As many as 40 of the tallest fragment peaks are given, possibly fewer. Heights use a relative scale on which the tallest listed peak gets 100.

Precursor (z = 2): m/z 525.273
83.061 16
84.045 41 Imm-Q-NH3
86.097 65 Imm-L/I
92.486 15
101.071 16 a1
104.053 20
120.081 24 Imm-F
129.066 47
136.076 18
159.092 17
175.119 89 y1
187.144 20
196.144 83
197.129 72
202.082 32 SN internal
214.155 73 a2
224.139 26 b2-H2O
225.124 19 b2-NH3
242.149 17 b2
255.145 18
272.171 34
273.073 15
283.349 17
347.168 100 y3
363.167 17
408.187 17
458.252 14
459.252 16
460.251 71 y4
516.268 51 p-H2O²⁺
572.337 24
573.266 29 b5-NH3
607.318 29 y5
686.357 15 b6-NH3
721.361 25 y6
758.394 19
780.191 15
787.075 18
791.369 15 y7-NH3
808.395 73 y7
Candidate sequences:
1. QLSNFLGDR: 0.99
Mods: none
Chemical formula: C45H72N14O15
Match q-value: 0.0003
Organism: Dicentrarchus labrax
Observed mass: 1048.531 Da
Order not shown by the fragments: Q1-L2, G7-D8

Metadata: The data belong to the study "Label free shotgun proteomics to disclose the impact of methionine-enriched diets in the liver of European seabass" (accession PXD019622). This sample is of Dicentrarchus labrax origin. Experimental condition: material: liver; time: 85 days of feeding. Proteolytic enzyme: trypsin. Data were collected on Q Exactive.